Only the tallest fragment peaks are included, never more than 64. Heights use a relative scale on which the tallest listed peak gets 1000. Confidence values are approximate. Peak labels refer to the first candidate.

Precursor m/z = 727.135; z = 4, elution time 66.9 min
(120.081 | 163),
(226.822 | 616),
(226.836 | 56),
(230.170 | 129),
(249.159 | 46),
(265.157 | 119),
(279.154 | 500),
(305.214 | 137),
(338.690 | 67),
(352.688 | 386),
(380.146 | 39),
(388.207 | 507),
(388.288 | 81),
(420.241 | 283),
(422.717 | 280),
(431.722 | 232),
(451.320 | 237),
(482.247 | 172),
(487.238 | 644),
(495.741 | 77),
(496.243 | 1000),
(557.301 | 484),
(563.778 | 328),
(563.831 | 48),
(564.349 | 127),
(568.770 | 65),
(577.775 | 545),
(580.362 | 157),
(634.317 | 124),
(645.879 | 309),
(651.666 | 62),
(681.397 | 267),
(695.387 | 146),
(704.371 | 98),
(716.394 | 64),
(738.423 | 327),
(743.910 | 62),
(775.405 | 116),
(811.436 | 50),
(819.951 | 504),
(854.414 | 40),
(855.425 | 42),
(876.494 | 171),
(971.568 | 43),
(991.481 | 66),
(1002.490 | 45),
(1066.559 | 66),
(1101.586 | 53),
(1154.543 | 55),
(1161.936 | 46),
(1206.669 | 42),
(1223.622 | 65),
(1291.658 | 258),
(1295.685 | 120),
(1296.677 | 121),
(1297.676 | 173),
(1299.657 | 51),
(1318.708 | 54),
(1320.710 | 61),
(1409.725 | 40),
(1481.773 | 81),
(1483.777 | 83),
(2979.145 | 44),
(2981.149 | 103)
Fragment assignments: 496.243 = b6^2 | 487.238 = b6-H2O^2 | 577.775 = b7^2 | 388.207 = b4^2 | 819.951 = y8^2 | 279.154 = b2^2 | 557.301 = b2 | 352.688 = b3^2 | 738.423 = y7^2 | 645.879 = y5^2 | 420.241 = b1 | 422.717 = b5-H2O^2 | 681.397 = y6^2 | 451.320 = y1 | 431.722 = b5^2 | 876.494 = y9^2 | 120.081 = imm. F | 580.362 = y2 | 695.387 = y3 | 305.214 = tag ion | 564.349 = y4^2 | 634.317 = b8^2 | 775.405 = b4 | 704.371 = b3 | 991.481 = b6 | 568.770 = b7-H2O^2 | 1154.543 = b7 | 1101.586 = y13^2 | 811.436 = y8-NH3^2 | 380.146 = int SEY
Best match: [TMTpro]-N[Deamidated]HFASEYIYNAYK[TMTpro]DEK[TMTpro]
Probability: 0.99
PTMs: a TMTpro tag on the N-terminus, deamidation on N1, a TMTpro tag on K13 and a TMTpro tag on K16
Molecular formula: C115[13C]21H200N24[15N]6O39
Explained intensity: 70%
Backbone bonds with an ion: 15 of 15
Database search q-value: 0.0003
Measured neutral mass: 2904.511 Da
Order not shown by the fragments: none

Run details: The digest was prepared with trypsin. Tandem mass spectra were obtained on Orbitrap Fusion Lumos.